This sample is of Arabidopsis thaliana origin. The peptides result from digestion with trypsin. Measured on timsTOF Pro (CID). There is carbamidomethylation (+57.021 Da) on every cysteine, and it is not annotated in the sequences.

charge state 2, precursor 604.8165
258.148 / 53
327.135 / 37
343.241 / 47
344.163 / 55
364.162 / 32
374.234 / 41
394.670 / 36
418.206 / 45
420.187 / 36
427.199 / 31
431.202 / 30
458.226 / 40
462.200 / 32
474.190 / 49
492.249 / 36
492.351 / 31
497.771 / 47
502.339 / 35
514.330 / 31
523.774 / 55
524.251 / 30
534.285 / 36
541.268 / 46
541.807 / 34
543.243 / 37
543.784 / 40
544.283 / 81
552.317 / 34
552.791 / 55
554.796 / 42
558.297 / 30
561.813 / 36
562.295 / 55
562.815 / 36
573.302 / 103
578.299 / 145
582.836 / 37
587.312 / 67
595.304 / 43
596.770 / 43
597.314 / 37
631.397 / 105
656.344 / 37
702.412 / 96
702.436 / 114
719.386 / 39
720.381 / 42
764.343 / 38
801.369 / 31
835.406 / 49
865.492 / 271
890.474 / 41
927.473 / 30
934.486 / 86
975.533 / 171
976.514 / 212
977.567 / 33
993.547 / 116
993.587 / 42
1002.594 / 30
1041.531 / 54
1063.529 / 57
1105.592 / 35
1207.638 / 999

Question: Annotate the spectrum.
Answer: 374.234 -> y3 | 502.339 -> y4 | 702.412 -> y6 | 865.492 -> y7 | 993.547 -> y8 | 344.163 -> b3 | 835.406 -> b7 | 418.206 -> b7^2+ | 934.486 -> b8 | 258.148 -> y2-17 | 975.533 -> y8-18 | 976.514 -> y8-17 | 552.791 -> y9-17^2+ | 327.135 -> b3-17 | 492.249 -> internal YAEK

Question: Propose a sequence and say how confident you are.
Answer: SQQYAEKVQK, 99%

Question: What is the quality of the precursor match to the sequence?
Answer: Error in ppm: -1.0 (calculated m/z 604.8171).

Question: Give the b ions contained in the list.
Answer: b3, b7 and b8.

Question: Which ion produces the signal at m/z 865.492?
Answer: At m/z 865.492: y7, corresponding to the last 7 residues (YAEKVQK), charge 1+.